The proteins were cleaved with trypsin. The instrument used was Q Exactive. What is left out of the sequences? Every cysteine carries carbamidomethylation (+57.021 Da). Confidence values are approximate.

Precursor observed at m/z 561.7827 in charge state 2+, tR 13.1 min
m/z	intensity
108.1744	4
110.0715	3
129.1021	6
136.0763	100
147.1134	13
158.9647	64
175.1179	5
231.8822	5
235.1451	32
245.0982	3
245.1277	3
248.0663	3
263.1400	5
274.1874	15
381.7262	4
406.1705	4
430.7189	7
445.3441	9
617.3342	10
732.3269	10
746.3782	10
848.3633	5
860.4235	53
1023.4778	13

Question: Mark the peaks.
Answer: y1-18 (129.1021); immonium Y (136.0763); y1 (147.1134); a2 (235.1451); b2-18 (245.1277); b2 (263.1400); y7^2+ (430.7189); y5 (617.3342); y6 (746.3782); y7 (860.4235); y8 (1023.4778)

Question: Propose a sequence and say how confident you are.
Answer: VYNENRAEK
Assignment confidence: confident, 99%

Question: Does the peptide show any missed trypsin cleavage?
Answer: Cleavage did not occur after R6; the total is 1.

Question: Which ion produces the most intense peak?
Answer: m/z 136.0763, ion immonium Y, the immonium ion of tyrosine.

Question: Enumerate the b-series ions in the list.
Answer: b2.

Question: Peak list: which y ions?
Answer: y1, y5, y6, y7 and y8.